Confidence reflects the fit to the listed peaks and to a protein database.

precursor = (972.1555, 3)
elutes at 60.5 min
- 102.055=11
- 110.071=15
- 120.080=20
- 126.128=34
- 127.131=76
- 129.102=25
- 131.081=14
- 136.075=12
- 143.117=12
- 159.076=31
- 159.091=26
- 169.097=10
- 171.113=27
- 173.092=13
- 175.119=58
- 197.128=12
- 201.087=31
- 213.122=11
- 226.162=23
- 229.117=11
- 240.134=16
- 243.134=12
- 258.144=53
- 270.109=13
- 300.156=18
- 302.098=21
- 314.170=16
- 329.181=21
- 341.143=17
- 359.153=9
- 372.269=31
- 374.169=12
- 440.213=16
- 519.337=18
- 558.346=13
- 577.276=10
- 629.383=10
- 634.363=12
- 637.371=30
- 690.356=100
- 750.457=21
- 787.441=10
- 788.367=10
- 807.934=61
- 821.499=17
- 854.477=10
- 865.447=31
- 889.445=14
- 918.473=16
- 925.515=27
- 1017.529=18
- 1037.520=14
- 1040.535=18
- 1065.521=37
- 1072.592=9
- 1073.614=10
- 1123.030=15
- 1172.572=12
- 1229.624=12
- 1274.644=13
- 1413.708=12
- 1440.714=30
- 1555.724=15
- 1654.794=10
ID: SAVAELVDGEVDDALRQEVLDLWTDR (0.99)
Modified residues: none | Molecular formula: C125H200N34O46 | Calculated mass: 2913.4356 Da | Error: +3.1 ppm | Matched intensity: 55% | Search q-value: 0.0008 | Protein: Carbamoyltransferase (KCV87_03995, A0A1U9Y7R5) | Residues: 638-663 | Species: Actinosynnema pretiosum | Neutral mass: 2913.445 Da
Marked peaks: y(1) 175.119, y(4) 577.276, y(5) 690.356, y(7) 918.473, y(8) 1017.529, y(10) 1274.644, y(13) 2+ 807.934, y(14) 2+ 865.447, y(18) 2+ 1065.521, y(19) 2+ 1123.030, y(20) 2+ 1172.572, b(2) 159.076, b(3) 258.144, b(4) 329.181, y(3)-NH3 374.169, y(6)-NH3 788.367, y(11)-NH3 1413.708, b(3)-H2O 240.134, b(5)-H2O 440.213, a(2) 131.081, AV-CO internal 143.117, AV internal 171.113, AE-CO internal 173.092, AE internal 201.087, EV internal 229.117, EL internal 243.134, VAE internal 300.156, DGE internal 302.098, AEL internal 314.170, imm(E) 102.055, imm(W) 159.091

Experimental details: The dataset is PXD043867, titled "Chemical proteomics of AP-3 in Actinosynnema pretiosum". Source species: Actinosynnema pretiosum. The sample: strain: ATCC 31280; material: mycelium cell lysate; genotype: wild type; extract: photoaffinity probe pull-down, streptavidin enrichment; tmt mix: dead-YNE control probe (126) and QG-YNE AP-3 probe (127). Protease used: trypsin. The fragmentation method was HCD, and the measurements were made on Orbitrap Fusion Lumos.